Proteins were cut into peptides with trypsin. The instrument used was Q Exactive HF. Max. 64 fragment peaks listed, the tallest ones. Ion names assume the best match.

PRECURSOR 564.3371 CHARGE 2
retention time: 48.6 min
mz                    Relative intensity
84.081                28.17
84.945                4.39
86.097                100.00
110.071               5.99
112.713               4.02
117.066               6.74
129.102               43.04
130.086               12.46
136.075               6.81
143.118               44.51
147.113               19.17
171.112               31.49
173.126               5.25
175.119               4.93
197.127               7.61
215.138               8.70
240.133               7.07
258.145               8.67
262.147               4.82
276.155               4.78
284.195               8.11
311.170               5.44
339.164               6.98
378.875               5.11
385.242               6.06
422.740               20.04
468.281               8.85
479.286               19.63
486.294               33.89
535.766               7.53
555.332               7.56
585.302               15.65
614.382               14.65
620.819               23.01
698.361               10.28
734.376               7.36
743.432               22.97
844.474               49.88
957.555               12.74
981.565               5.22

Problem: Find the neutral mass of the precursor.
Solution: M = (m/z − 1.00728) × 2 = 1126.660 Da.

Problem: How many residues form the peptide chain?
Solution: Length: 10 residues.

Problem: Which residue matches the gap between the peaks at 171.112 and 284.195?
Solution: Observed difference: 113.083. Matching residue: leucine or isoleucine (L/I). Residue mass: 113.084.

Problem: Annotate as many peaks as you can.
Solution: 147.11 (y1), 276.16 (y2), 486.29 (y4), 614.38 (y5), 743.43 (y6), 844.47 (y7), 422.74 (y7++), 957.56 (y8), 479.29 (y8++), 171.11 (b2), 284.20 (b3), 385.24 (b4), 981.57 (b9), 129.10 (y1-H2O), 130.09 (y1-NH3), 258.15 (y2-H2O), 468.28 (y4-H2O), 143.12 (a2), 555.33 (p-H2O++), 197.13 (int. LT-H2O), 215.14 (int. LT), 84.08 (Imm-K-NH3), 86.10 (Imm-L/I)

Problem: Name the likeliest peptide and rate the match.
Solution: {"GLLTEKPLEK": 0.99}

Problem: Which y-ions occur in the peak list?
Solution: y1, y2, y4, y5, y6, y7 and y8.

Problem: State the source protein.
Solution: NADPH-dependent aldo-keto reductase (BATR1942_10100, A0ABM5LYE0), residues 202 to 211.

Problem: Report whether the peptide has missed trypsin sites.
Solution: None were missed.